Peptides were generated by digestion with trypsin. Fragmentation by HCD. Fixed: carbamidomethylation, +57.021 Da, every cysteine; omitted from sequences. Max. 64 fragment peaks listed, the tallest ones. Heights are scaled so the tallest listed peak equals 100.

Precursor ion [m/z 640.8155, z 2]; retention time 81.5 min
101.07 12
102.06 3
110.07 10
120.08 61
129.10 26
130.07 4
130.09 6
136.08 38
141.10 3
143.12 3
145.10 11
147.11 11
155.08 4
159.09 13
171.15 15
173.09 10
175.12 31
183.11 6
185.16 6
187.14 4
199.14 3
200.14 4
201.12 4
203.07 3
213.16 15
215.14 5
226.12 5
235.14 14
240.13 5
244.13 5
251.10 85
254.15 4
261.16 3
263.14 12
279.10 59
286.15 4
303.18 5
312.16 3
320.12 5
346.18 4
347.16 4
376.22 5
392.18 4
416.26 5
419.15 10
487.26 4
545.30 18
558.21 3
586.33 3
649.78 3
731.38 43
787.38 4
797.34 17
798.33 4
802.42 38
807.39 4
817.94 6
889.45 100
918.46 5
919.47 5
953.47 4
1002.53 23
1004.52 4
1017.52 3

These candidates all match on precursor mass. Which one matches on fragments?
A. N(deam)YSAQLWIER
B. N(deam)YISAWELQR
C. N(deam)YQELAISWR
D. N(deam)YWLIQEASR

Final answer: B, N(deam)YISAWELQR. The counts of b and y ions that match are 3 for A, 10 for B, 3 for C and 3 for D.

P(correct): 99%
Peaks accounted for: 175.12 -> y1, 303.18 -> y2, 416.26 -> y3, 545.30 -> y4, 731.38 -> y5, 802.42 -> y6, 889.45 -> y7, 1002.53 -> y8, 279.10 -> b2, 392.18 -> b3, 286.15 -> y2-NH3, 251.10 -> a2, 183.11 -> internal-IS-H2O, 201.12 -> internal-IS, 101.07 -> Q immonium, 102.06 -> E immonium, 136.08 -> Y immonium, 159.09 -> W immonium